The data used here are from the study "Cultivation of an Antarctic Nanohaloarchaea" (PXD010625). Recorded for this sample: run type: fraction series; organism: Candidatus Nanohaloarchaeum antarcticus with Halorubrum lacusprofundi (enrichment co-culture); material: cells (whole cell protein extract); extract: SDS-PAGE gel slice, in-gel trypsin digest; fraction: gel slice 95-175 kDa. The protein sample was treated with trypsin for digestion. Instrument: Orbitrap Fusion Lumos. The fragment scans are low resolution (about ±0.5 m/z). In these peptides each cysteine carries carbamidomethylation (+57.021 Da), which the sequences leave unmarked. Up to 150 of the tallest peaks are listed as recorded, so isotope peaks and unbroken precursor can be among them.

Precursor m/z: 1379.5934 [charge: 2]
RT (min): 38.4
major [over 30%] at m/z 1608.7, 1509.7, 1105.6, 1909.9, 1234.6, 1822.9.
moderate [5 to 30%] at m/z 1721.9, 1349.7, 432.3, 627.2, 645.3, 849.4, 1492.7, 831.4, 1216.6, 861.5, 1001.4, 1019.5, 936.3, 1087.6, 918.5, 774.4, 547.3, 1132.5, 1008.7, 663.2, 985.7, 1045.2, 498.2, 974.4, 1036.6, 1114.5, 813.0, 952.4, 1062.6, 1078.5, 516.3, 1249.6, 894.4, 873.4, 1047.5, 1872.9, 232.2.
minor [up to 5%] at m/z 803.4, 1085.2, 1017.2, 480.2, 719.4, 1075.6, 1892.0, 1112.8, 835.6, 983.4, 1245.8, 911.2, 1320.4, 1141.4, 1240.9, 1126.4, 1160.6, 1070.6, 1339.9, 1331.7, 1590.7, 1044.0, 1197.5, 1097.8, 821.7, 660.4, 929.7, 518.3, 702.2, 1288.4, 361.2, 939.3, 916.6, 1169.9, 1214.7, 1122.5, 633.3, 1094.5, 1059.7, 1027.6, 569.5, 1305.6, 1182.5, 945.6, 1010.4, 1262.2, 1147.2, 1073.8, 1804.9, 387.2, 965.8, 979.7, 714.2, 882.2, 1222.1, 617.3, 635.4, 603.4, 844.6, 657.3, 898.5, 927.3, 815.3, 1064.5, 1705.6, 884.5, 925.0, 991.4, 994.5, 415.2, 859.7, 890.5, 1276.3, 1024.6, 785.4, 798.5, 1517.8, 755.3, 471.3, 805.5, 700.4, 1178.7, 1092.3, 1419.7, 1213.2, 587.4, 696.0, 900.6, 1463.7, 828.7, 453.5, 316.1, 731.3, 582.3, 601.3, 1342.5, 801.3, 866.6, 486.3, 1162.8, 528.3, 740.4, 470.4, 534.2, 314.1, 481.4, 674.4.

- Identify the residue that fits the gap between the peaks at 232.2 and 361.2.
  gap=129.0; residue=glutamate (E); residue mass=129.0

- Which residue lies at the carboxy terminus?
  Arginine, symbol R.

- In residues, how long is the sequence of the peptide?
  Residues: 24.

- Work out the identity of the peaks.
  232.2 -> y2, 314.1 -> b3-H2O, 361.2 -> y3, 432.3 -> y4, 516.3 -> b5-H2O, 534.2 -> b5, 547.3 -> y5, 645.3 -> b6-H2O, 660.4 -> y6, 663.2 -> b6, 774.4 -> y7, 831.4 -> b7-H2O, 849.4 -> b7, 861.5 -> y8, 918.5 -> b8-H2O, 936.3 -> b8, 1019.5 -> b9-H2O, 1087.6 -> y10-H2O, 1105.6 -> y10, 1122.5 -> a10, 1132.5 -> b10-H2O, 1216.6 -> y11-H2O, 1234.6 -> y11, 1249.6 -> b11, 1331.7 -> y12-H2O, 1349.7 -> y12, 1492.7 -> y13-NH3, 1509.7 -> y13, 1590.7 -> y14-H2O, 1608.7 -> y14, 1721.9 -> y15, 1804.9 -> y16-H2O, 1822.9 -> y16, 1909.9 -> y17

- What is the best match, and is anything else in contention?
  ESDTTEWSTIVCDEPFSNLDAEGR, 0.99